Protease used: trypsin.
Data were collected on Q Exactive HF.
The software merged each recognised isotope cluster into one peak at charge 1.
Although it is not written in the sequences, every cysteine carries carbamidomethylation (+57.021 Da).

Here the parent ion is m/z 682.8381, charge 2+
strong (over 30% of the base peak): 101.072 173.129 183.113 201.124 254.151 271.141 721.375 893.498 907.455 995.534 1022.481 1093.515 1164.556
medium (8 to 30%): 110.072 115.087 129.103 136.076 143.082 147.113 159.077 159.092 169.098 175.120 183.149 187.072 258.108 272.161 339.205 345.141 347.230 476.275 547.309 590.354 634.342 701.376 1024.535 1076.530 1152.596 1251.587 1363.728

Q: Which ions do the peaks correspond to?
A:
147.113 y1
347.230 y3
476.275 y4
547.309 y5
634.342 y6
721.375 y7
907.455 y8
1022.481 y9
1093.515 y10
1164.556 y11
1251.587 y12
201.124 b2
272.161 b3
129.103 y1-H2O
183.113 b2-H2O
254.151 b3-H2O
173.129 a2
115.087 internal AA-CO
143.082 internal AA
159.077 internal SA
187.072 internal AD
258.108 internal AAD
345.141 internal SAAD
159.092 imm W

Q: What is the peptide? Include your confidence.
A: LSAADWSSAESLK
Assignment confidence: very high, 99%

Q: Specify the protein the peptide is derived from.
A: Glutamate--tRNA ligase (gltX, A0ABY3YZH6), residues 421 to 433.

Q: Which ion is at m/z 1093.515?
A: Ion: y10. m/z: 1093.515. Corresponds to the last 10 residues (ADWSSAESLK), charge 1+.

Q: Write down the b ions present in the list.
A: b2 and b3.

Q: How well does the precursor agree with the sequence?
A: Referenced to the computed m/z of 682.8383, the error is -0.2 ppm.